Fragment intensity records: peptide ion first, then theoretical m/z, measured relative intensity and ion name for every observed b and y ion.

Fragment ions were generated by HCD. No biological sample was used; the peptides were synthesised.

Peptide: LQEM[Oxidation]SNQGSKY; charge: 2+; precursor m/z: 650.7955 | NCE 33
(182.081,120) y1;
(242.150,999) b2;
(310.176,330) y2;
(371.193,240) b3;
(397.208,170) y3;
(454.230,440) y4;
(465.703,20) y8++;
(518.228,70) b4;
(530.224,20) y9++;
(582.288,180) y5;
(594.253,90) y10++;
(605.260,20) b5;
(696.331,230) y6;
(719.303,30) b6;
(783.363,569) y7;
(847.361,50) b7;
(930.399,350) y8;
(991.415,20) b9;
(1059.441,919) y9;
(1187.500,50) y10

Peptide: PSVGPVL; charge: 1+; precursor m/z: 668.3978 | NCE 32
(185.092,450) b2;
(231.170,140) y2;
(284.160,240) b3;
(328.223,999) y3;
(341.182,420) b4;
(385.245,949) y4;
(438.235,120) b5;
(484.313,290) y5;
(537.303,420) b6;
(571.345,90) y6

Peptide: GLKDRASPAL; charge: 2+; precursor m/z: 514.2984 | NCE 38
(132.102,390) y1;
(171.113,190) b2;
(203.139,100) y2;
(285.672,30) b5++;
(300.192,370) y3;
(321.190,20) b6++;
(364.706,230) b7++;
(365.198,60) y7++;
(387.224,50) y4;
(413.233,310) b8++;
(414.235,50) b4;
(429.246,180) y8++;
(448.751,200) b9++;
(485.788,20) y9++;
(570.336,130) b5;
(614.362,220) y6;
(641.373,130) b6;
(728.405,819) b7;
(729.389,969) y7;
(857.484,999) y8;
(896.495,380) b9

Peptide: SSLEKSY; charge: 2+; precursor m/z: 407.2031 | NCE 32
(175.071,749) b2;
(182.081,460) y1;
(269.113,230) y2;
(320.171,120) y5++;
(397.208,999) y3;
(417.198,30) b4;
(526.251,969) y4;
(545.293,120) b5;
(632.325,80) b6;
(639.335,390) y5;
(726.367,150) y6

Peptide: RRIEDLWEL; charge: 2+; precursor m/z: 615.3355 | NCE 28
(132.102,40) y1;
(261.145,50) y2;
(278.172,70) b4++;
(313.210,30) b2;
(335.685,719) b5++;
(392.227,120) b6++;
(426.294,20) b3;
(447.224,50) y3;
(485.267,300) b7++;
(549.788,999) b8++;
(555.336,70) b4;
(560.308,60) y4;
(670.363,310) b5;
(783.447,40) b6;
(969.526,40) b7;
(1073.563,20) y8;
(1098.569,20) b8

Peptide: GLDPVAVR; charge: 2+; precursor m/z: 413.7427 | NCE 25
(171.113,300) b2;
(175.119,30) y1;
(222.650,10) y4++;
(271.176,579) y5++;
(274.187,30) y2;
(286.140,190) b3;
(328.690,180) y6++;
(345.224,140) y3;
(383.193,10) b4;
(444.293,120) y4;
(541.346,999) y5;
(656.373,519) y6

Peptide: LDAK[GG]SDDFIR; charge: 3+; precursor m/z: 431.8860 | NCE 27
(175.119,180) y1;
(229.118,260) b2;
(271.650,40) b4++;
(288.203,260) y2;
(435.271,360) y3;
(497.751,310) y7++;
(533.270,300) y8++;
(550.298,420) y4;
(590.783,220) y9++;
(665.325,280) y5;
(752.357,999) y6;
(859.379,40) b7

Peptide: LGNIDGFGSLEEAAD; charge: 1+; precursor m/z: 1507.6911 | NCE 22
(717.357,160) b7;
(774.378,110) b8;
(791.342,390) y8;
(861.410,200) b9;
(974.494,390) b10;
(995.432,539) y10;
(1103.537,490) b11;
(1110.459,190) y11;
(1232.579,699) b12;
(1303.616,999) b13;
(1337.586,130) y13;
(1374.654,869) b14

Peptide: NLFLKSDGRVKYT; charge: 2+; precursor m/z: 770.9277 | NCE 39
(228.134,999) b2;
(283.129,60) y2;
(375.203,929) b3;
(411.224,70) y3;
(488.287,20) b4;
(510.292,20) y4;
(516.285,30) b9++;
(527.288,90) y9++;
(583.830,40) y10++;
(629.867,20) b11++;
(657.364,100) y11++;
(723.415,809) y6;
(838.442,150) y7;
(925.474,689) y8;
(1031.563,60) b9;
(1053.569,619) y9;
(1166.653,420) y10;
(1313.721,220) y11

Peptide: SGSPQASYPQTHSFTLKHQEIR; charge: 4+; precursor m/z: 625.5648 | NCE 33
(145.061,130) b2;
(175.119,130) y1;
(232.093,100) b3;
(288.203,240) y2;
(341.685,340) y5++;
(405.733,60) y6++;
(417.246,80) y3;
(457.204,20) b5;
(465.921,60) y11+++;
(499.604,30) y12+++;
(512.799,20) y8++;
(528.241,30) b6;
(542.290,20) y13+++;
(545.304,350) y4;
(574.641,729) y14+++;
(586.333,60) y9++;
(628.995,200) y15+++;
(629.849,230) y10++;
(658.006,70) y16+++;
(664.797,30) b13++;
(681.685,300) y17+++;
(682.363,579) y5;
(698.378,250) y11++;
(724.371,30) y18+++;
(748.902,280) y12++;
(756.722,130) y19+++;
(810.458,90) y6;
(812.931,90) y13++;
(861.458,999) y14++;
(923.542,70) y7;
(942.989,110) y15++;
(986.505,120) y16++;
(1022.024,140) y17++;
(1024.590,70) y8;
(1171.658,60) y9;
(1258.690,70) y10

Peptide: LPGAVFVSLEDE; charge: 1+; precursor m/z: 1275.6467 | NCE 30
(211.144,120) b2;
(268.166,100) b3;
(339.203,849) b4;
(392.130,90) y3;
(438.271,939) b5;
(505.214,90) y4;
(585.340,999) b6;
(592.246,140) y5;
(684.408,779) b7;
(771.440,280) b8;
(838.383,90) y7;
(884.524,150) b9;
(1013.567,150) b10;
(1128.594,100) b11;
(1162.563,110) y11

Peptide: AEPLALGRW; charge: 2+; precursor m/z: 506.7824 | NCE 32
(201.087,140) b2;
(205.097,50) y1;
(298.140,20) b3;
(406.742,589) y7++;
(418.220,170) y3;
(482.261,20) b5;
(531.304,260) y4;
(602.341,999) y5;
(715.425,450) y6;
(808.468,10) b8;
(812.478,589) y7

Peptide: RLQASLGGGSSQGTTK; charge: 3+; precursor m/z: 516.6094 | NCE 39
(147.113,390) y1;
(199.629,50) b3++;
(235.148,30) b4++;
(248.160,150) y2;
(270.192,140) b2;
(278.664,70) b5++;
(311.164,40) y6++;
(349.208,70) y3;
(363.716,30) b7++;
(398.251,270) b3;
(406.230,330) y4;
(469.288,370) b4;
(534.288,140) y5;
(556.320,999) b5;
(621.320,280) y6;
(669.404,210) b6;
(708.352,150) y7;
(726.426,160) b7;
(765.374,170) y8;
(783.447,70) b8;
(822.395,160) y9;
(840.469,90) b9;
(879.417,300) y10;
(992.501,30) y11